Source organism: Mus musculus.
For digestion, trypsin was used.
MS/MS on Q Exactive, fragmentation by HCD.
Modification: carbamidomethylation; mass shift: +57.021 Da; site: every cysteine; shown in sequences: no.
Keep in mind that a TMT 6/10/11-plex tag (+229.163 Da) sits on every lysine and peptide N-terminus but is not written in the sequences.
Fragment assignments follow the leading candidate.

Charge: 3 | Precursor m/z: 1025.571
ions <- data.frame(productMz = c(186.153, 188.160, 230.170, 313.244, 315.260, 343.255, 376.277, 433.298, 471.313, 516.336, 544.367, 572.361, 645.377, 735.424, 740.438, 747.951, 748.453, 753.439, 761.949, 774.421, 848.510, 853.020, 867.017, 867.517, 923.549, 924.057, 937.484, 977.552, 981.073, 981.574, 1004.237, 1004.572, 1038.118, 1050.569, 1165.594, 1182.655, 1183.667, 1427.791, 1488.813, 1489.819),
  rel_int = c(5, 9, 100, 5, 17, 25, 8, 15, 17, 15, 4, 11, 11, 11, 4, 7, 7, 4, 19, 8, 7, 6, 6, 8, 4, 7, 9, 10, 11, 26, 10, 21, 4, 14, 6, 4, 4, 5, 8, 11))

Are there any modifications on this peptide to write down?
Yes - oxidation on M18.

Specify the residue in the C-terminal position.
K, that is, lysine.

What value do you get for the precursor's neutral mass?
That works out to 3073.691 Da: (m/z − 1.00728) × 3.

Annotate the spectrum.
y1 +K = 376.28; y2 +G = 433.30; b1 +I = 343.26; b2 +Q = 471.31; b3 +T = 572.36; b4 +Y = 735.42; b5 +L = 848.51; b6 +E = 977.55; b9^2 +STK = 761.95; b11^2 +PI = 867.02; b13^2 +ID = 981.07; b16^2 +LYE = 1183.67; y3-CH4SO = 516.34; y4-CH4SO = 645.38; y5-CH4SO = 774.42; y6-CH4SO = 937.48; y7-CH4SO = 1050.57; y8-CH4SO = 1165.59; y11-CH4SO = 1488.81; b9-NH3^2 = 753.44; a1 = 315.26; a3 = 544.37; p-CH4SO^3 = 1004.24; cleaved tag = 230.17; b11^2 isotope = 867.52; p-CH4SO^3 isotope = 1004.57; y11-CH4SO isotope = 1489.82

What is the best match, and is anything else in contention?
IQTYLESTKPIIDLYEEM[Oxidation]GK [99%]

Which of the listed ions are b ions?
b1, b2, b3, b4, b5, b6, b9, b11, b13 and b16.

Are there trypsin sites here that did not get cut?
There are none.

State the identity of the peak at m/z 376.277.
The signal at m/z 376.277 corresponds to y1, namely the last residue (K), charge 1+.